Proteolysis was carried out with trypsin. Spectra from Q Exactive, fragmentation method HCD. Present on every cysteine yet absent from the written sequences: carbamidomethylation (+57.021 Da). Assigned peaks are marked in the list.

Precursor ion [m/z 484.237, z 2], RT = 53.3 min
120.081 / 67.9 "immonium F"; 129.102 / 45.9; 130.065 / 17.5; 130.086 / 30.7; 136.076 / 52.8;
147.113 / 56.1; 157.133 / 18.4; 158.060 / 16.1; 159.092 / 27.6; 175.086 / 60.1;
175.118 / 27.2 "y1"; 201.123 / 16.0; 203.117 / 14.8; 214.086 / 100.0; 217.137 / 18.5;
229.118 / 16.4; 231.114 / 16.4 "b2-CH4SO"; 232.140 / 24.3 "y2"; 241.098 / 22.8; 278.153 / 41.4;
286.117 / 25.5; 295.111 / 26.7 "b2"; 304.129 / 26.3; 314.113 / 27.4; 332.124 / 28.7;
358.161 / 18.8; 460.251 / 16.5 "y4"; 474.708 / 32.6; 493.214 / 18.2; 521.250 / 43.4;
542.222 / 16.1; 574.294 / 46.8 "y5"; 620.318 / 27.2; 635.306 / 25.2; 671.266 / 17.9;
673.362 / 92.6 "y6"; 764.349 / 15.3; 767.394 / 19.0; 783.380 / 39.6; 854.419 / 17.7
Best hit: FM(ox)VNVEGR [near certain]
Mods: oxidation on M2
Elemental formula: C41H66N12O13S
Calculated monoisotopic mass: 966.4593 Da
Explained intensity: 25%
Cleavages seen: 5 of 7
Neutral mass: 966.459 Da
Stretches of unproven order: F1-M2, V5-E6
Likely also present: LAYVSCVR (2+), giving y4 521.250, y5 620.318, y6 783.380, y7 854.419